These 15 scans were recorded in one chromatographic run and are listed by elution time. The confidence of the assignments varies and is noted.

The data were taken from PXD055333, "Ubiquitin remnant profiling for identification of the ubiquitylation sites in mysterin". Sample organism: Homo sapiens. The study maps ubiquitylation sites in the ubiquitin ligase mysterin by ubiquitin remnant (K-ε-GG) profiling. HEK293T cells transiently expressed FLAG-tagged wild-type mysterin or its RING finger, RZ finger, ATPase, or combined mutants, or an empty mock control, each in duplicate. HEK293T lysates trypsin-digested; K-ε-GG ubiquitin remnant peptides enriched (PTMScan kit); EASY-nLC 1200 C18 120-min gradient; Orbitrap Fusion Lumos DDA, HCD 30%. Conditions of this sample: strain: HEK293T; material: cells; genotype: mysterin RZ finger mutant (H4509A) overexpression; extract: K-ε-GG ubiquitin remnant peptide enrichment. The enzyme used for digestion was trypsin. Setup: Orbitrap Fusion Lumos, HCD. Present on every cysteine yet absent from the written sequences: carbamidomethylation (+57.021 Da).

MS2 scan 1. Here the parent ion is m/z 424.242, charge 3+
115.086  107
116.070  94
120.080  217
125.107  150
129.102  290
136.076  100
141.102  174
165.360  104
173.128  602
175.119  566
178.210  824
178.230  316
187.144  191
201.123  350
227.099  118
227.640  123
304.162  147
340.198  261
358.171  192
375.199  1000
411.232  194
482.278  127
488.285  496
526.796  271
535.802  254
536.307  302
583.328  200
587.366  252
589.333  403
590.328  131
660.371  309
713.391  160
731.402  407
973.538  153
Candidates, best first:
  LSPK(+114.04)AATLAER [secure]
Molecular formula: C54H95N17O18
Monoisotopic mass: 1269.7041 Da
Order taken from the database: L1-S2
Matched peaks: y3 = 375.20; a2 = 173.13; y1 = 175.12; y4 = 488.29; y7 = 731.40; y5 = 589.33; b2 = 201.12; y6 = 660.37; y9++ isotope = 536.31; y9-H2O++ = 526.80; int(PK(+114.04)) = 340.20; y9++ = 535.80; int(PK(+114.04)A) = 411.23; y3-NH3 = 358.17; y7-H2O = 713.39; y8 = 973.54; y2 = 304.16

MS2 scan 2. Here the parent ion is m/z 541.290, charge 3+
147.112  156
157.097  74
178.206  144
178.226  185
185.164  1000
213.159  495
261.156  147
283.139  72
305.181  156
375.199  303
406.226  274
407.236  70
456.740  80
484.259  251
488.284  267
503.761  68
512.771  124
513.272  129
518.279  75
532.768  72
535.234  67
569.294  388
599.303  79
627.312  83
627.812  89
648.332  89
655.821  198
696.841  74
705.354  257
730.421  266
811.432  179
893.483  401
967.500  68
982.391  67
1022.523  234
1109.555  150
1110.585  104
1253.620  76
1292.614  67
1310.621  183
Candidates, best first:
  VIVGGSSEYK(+114.04)INNK [secure]
Molecular formula: C70H116N20O24
Monoisotopic mass: 1620.8471 Da
Order taken from the database: V1-I2, G5-S6
Matched peaks: a2 = 185.16; b2 = 213.16; y6 = 893.48; y3 = 375.20; y4 = 488.28; y5 = 730.42; y12++ = 705.35; y7 = 1022.52; y11++ = 655.82; y11 = 1310.62; precursor++ = 811.43; y1 = 147.11; y8 = 1109.56; y2 = 261.16; int(EYK(+114.04)I) = 648.33; y10++ isotope = 627.81; y10++ = 627.31; y10 = 1253.62; y12-NH3++ = 696.84; int(VG) = 157.10; y11-H2O = 1292.61

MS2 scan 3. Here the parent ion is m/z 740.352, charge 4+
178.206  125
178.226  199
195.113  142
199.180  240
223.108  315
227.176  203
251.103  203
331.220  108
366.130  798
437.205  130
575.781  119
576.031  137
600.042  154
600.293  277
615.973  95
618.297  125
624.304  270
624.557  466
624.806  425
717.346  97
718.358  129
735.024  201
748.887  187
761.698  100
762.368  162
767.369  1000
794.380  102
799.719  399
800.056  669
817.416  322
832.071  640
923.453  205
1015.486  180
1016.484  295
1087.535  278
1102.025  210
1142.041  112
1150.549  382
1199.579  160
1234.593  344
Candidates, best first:
  SYDVPPPPMEPDHPFYSNISK(+114.04)DRR [probable]
Molecular formula: C131H192N36O41S
Monoisotopic mass: 2957.3766 Da
Order taken from the database: S1-Y2, P8-E10, P11-D12, P14-D22
Matched peaks: y18+++ = 767.37; b3 = 366.13; y19+++ isotope = 800.06; y20+++ = 832.07; y19+++ = 799.72; y18++ = 1150.55; y12++ = 817.42; a2 = 223.11; y17++ = 1102.03; y14++ = 923.45; b2 = 251.10; y17+++ = 735.02; y11++ = 748.89; int(PP) = 195.11; y18-NH3++ = 1142.04; y2 = 331.22; y14+++ = 615.97

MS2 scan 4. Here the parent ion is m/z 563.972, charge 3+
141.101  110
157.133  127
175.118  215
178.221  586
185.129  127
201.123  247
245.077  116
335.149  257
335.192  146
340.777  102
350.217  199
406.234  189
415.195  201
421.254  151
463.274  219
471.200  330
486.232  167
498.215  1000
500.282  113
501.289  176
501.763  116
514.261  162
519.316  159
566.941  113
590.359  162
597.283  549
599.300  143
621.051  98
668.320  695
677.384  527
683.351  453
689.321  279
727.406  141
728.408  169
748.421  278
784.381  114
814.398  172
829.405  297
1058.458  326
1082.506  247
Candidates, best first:
  SDLK(+114.04)AEALASAIASTK [probable]
Molecular formula: C71H124N20O27
Monoisotopic mass: 1688.8945 Da
Order taken from the database: S1-A7, S14-K16
Matched peaks: y7 = 677.38; b7 = 829.41; y8 = 748.42; y4 = 406.23; y6 = 590.36; y5 = 519.32; y3 = 335.19

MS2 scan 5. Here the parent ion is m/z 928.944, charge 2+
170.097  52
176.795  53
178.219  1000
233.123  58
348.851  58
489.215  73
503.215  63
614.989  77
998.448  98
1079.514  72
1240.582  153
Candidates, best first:
  ISMADVK(+114.04)FSFQCPGR [uncertain]
Matched peaks: b10 = 1240.58; y8 = 998.45; y4 = 489.22

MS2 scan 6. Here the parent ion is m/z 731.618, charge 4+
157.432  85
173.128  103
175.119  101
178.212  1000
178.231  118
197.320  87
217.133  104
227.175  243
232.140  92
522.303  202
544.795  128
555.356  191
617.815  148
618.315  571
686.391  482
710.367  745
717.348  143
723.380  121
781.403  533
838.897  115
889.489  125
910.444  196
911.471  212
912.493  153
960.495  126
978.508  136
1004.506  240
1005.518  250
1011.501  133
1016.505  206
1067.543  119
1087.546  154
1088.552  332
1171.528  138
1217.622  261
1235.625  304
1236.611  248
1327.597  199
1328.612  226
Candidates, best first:
  KIAELMPGASGAEVK(+114.04)GVCTEAGMYALR [probable]
Molecular formula: C124H207N35O40S3
Monoisotopic mass: 2922.4402 Da
Order taken from the database: K1-L5, P7-K15, G16-V17, G22-M23, Y24-L26
Matched peaks: y6 = 710.37; y7 = 781.40; b6 = 686.39; y4 = 522.30; y12 = 1327.60; y8 = 910.44; b5 = 555.36; y10 = 1171.53; y9 = 1011.50; y1 = 175.12

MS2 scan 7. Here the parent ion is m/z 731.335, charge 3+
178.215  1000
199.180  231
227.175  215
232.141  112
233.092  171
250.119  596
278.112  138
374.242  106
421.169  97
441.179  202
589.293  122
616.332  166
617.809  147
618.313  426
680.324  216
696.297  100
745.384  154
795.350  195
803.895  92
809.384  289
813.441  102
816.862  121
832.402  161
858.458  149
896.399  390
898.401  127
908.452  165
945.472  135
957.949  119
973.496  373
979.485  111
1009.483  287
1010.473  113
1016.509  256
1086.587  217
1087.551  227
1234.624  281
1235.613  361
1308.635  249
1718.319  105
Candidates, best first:
  NYYEQWGK(+114.04)LTDCVVM(+15.99)R [probable]
Molecular formula: C95H142N26O30S2
Monoisotopic mass: 2190.9827 Da
Order taken from the database: N1-Y2, E4-W6, G7-K8, C12-R16
Matched peaks: a2 = 250.12; y7 = 896.40; y8 = 1009.48; y10 = 1308.64; y5 = 680.32; b3 = 441.18; y6 = 795.35; y7-CH4SO = 832.40; b2 = 278.11; y14++ = 957.95; int(YEQ) = 421.17

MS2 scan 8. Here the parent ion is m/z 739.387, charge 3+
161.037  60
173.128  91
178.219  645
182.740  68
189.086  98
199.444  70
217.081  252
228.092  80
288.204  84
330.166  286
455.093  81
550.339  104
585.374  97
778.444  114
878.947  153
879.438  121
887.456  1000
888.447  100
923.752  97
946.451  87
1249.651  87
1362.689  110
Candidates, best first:
  SELLPAGWNNNK(+114.04)DLYVLR [probable]
Molecular formula: C99H154N28O30
Monoisotopic mass: 2215.1386 Da
Order taken from the database: S1-E2, P5-W8, N9-K12, D13-L14, Y15-V16, L17-R18
Matched peaks: y14++ = 887.46; b3 = 330.17; b2 = 217.08; y14-NH3++ = 878.95; y6 = 778.44; y10 = 1362.69; y4 = 550.34; a2 = 189.09; y2 = 288.20

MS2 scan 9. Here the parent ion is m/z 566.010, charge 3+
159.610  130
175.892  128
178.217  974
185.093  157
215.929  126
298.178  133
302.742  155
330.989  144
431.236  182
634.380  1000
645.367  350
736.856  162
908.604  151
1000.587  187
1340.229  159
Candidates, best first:
  TTLLPGLLK(+114.04)TIAANR [probable]
Molecular formula: C75H134N22O22
Monoisotopic mass: 1695.0043 Da
Order taken from the database: T1-L4, P5-L7, L8-K9, T10-I11, A12-R15
Matched peaks: y11++ = 634.38; y6 = 645.37; y8 = 1000.59; y4 = 431.24; b2-H2O = 185.09; b3-H2O = 298.18

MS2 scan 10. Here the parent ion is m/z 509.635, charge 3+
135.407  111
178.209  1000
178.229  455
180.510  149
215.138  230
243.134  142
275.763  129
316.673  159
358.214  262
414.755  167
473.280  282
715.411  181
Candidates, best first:
  EILETLIK(+114.04)GLQR [probable]
Molecular formula: C67H119N19O21
Monoisotopic mass: 1525.8828 Da
Order taken from the database: E1-I2, L3-L6, G9-R12
Matched peaks: y4 = 473.28; y5++ = 358.21; a2 = 215.14; y5 = 715.41; y6++ = 414.76; b2 = 243.13

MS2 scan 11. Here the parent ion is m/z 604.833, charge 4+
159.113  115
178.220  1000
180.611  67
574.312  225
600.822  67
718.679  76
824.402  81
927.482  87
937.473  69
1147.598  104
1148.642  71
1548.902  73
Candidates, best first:
  SVTLK(+114.04)DLDVALPIIENYKDR [uncertain]
Matched peaks: y9++ = 574.31; a2 = 159.11; y9 = 1147.60; y6 = 824.40; y7 = 937.47

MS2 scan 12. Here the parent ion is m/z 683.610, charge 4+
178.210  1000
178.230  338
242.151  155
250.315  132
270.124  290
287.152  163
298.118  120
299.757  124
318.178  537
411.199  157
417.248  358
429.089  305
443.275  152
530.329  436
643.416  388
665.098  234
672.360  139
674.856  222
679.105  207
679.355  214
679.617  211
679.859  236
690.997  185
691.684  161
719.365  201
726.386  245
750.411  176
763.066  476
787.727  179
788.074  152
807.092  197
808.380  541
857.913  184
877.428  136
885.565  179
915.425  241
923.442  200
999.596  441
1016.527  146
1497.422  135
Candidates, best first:
  QWLQEIDRYASENVNK(+114.04)LLVGNK [probable]
Molecular formula: C120H191N35O38
Monoisotopic mass: 2730.4089 Da
Order taken from the database: Q1-Y9, A10-V14, G20-K22
Matched peaks: b13-H2O++ = 808.38; y3 = 318.18; y8 = 999.60; y5 = 530.33; y6 = 643.42; y4 = 417.25; b15-NH3++ = 915.43; precursor-NH3++++ = 679.36; precursor-H2O++++ = 679.11; b14-H2O++ = 857.91; y7 = 885.57; y13++ = 750.41; a2 = 287.15; b3-NH3 = 411.20; int(LQ) = 242.15; y7++ = 443.28; b2-NH3 = 298.12

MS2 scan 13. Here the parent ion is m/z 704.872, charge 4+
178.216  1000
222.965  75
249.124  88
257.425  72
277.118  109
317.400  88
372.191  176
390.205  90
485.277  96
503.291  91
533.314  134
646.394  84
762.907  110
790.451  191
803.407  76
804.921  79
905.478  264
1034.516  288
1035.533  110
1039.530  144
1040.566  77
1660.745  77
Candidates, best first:
  EFLLIFHK(+114.04)AAAGELQEDSGLMALAK [probable]
Molecular formula: C127H202N32O38S
Monoisotopic mass: 2815.4579 Da
Order taken from the database: E1-F2, I5-Q15, S18-G19, M21-K25
Matched peaks: y10 = 1034.52; y9 = 905.48; y8 = 790.45; b3-H2O = 372.19; y5 = 533.31; b13-NH3++ = 762.91; b2 = 277.12; b4-H2O = 485.28; b4 = 503.29; b3 = 390.21; a2 = 249.12; y6 = 646.39

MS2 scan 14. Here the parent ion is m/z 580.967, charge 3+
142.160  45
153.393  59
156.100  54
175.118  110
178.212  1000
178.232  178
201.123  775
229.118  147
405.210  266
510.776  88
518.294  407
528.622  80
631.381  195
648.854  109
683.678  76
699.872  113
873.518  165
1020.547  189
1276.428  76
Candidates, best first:
  DLTDYLM(+15.99)K(+114.04)ILTER [secure]
Molecular formula: C75H125N19O26S
Monoisotopic mass: 1739.8764 Da
Order taken from the database: D1-L2, T3-D4, Y5-L6, T11-E12
Matched peaks: a2 = 201.12; y4 = 518.29; y3 = 405.21; y5 = 631.38; y7 = 1020.55; y6 = 873.52; b2 = 229.12; y1 = 175.12; y9++ = 648.85; y7++ = 510.78

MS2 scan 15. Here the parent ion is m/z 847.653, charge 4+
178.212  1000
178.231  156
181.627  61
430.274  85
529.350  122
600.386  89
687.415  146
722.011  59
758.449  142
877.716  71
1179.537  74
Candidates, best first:
  (+42.01)-MDDKELIEYFKSQMK(+114.04)EDPDMASAVAAIR [outside chance]
  (+42.01)-MDDKELIEYFK(+114.04)SQMKEDPDMASAVAAIR [outside chance]
  (+42.01)-MDDK(+114.04)ELIEYFKSQMKEDPDMASAVAAIR [outside chance]
Same sequence; the site is what is uncertain.
Matched peaks (top candidate): y7 = 687.42; y8 = 758.45; y5 = 529.35; y6 = 600.39; y4 = 430.27; b9 = 1179.54